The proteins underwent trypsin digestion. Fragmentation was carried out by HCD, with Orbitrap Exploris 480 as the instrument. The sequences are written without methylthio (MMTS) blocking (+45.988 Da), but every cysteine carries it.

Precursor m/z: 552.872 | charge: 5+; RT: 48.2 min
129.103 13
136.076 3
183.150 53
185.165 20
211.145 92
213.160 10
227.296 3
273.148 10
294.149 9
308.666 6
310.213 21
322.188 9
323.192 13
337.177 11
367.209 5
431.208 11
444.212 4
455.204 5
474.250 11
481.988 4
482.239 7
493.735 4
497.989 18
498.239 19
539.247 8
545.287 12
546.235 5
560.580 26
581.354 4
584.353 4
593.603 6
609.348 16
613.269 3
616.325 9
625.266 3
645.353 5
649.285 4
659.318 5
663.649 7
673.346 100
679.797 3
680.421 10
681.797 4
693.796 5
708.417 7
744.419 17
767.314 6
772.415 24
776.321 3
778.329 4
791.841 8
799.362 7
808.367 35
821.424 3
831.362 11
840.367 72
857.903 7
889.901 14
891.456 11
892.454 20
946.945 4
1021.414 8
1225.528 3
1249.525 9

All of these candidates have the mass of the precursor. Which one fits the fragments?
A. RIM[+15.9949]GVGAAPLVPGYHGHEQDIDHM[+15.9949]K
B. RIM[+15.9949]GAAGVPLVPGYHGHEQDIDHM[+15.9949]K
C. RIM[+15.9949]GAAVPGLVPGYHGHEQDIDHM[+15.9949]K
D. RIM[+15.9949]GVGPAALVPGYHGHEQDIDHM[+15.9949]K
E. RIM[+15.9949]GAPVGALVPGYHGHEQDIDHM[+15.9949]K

Candidate B. Matched fragment ions of the b and y series: 15 for A, 21 for B, 17 for C, 13 for D and 15 for E.

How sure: 99%
Labelled peaks:
129.103	y1-H2O
136.076	immonium Y
183.150	internal-PL-CO
185.165	internal-LV-CO
211.145	internal-PL
213.160	internal-LV
273.148	b5++
294.149	y2
308.666	b6++
310.213	internal-VPL
337.177	b7++
367.209	y3-CH4SO
431.208	y3
455.204	internal-PGYH
474.250	b4
482.239	y4-CH4SO
545.287	b5
546.235	y4
560.580	y14+++
593.603	y15+++
609.348	b13-H2O++
613.269	y10++
616.325	b6
645.353	a7
649.285	internal-PGYHGH
659.318	y5
663.649	y17+++
673.346	b7
681.797	y11++
708.417	b8-CH4SO
744.419	a8
772.415	b8
791.841	y13++
808.367	y14-CH4SO++
831.362	y14-H2O++
840.367	y14++
857.903	y15-CH4SO++
889.901	y15++
1225.528	y10